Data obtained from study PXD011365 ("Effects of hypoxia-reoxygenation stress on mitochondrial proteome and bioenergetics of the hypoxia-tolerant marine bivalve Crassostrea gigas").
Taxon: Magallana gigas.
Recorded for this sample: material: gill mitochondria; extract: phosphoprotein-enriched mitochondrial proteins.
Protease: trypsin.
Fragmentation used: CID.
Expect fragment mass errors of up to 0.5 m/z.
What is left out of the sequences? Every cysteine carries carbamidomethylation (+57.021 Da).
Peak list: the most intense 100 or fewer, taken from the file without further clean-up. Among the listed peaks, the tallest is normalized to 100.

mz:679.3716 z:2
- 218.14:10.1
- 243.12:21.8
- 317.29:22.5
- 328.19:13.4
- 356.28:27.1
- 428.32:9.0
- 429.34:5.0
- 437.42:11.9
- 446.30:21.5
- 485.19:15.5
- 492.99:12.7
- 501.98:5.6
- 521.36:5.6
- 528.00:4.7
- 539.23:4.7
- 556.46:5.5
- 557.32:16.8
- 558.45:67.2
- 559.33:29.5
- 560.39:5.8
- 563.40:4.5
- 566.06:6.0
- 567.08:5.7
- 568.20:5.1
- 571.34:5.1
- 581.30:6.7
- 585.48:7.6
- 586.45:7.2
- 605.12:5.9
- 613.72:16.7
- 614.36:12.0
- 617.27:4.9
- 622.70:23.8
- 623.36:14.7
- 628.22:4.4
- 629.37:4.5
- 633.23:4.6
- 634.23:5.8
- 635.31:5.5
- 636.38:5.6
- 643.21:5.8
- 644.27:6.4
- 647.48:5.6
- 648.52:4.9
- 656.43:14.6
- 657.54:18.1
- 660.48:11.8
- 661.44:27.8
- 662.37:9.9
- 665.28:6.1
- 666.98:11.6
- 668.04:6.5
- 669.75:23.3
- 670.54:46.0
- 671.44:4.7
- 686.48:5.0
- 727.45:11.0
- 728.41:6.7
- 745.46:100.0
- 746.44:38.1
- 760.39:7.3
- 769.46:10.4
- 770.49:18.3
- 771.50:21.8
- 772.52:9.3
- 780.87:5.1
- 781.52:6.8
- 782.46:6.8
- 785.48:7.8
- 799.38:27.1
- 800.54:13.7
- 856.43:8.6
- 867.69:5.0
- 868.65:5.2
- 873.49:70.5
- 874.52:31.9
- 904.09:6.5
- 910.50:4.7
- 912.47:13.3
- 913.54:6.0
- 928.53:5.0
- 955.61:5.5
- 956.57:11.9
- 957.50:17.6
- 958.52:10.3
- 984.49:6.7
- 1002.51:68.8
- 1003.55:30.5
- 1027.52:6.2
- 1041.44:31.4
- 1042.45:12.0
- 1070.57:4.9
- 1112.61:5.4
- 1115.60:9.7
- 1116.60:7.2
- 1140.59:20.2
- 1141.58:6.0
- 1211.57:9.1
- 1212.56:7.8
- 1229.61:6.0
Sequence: [Acetyl]-AEIEKWIEVAK
Chance of being right: 99%
Mods: acetylation on the N-terminus
Error: -0.2 ppm
Bonds covered: 9 of 10
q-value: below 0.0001
Stretches of unproven order: A1-E2
Peaks accounted for: 218.14 (y2), 243.12 (b2), 317.29 (y3), 328.19 (a3), 356.28 (b3), 428.32 (y4-H2O or y7-H2O^2), 437.42 (y7^2), 446.30 (y4), 485.19 (b4), 558.45 (y9^2), 559.33 (y5), 560.39 (y5 13C), 670.54 (prec-H2O^2), 727.45 (y6-H2O), 745.46 (y6), 746.44 (y6 13C), 782.46 (b6-NH3), 799.38 (b6), 800.54 (b6 13C), 873.49 (y7), 874.52 (y7 13C), 912.47 (b7), 913.54 (b7 13C), 984.49 (y8-H2O), 1002.51 (y8), 1003.55 (y8 13C), 1041.44 (b8), 1042.45 (b8 13C), 1112.61 (a9), 1115.60 (y9), 1116.60 (y9 13C), 1140.59 (b9), 1141.58 (b9 13C), 1211.57 (b10), 1212.56 (b10 13C)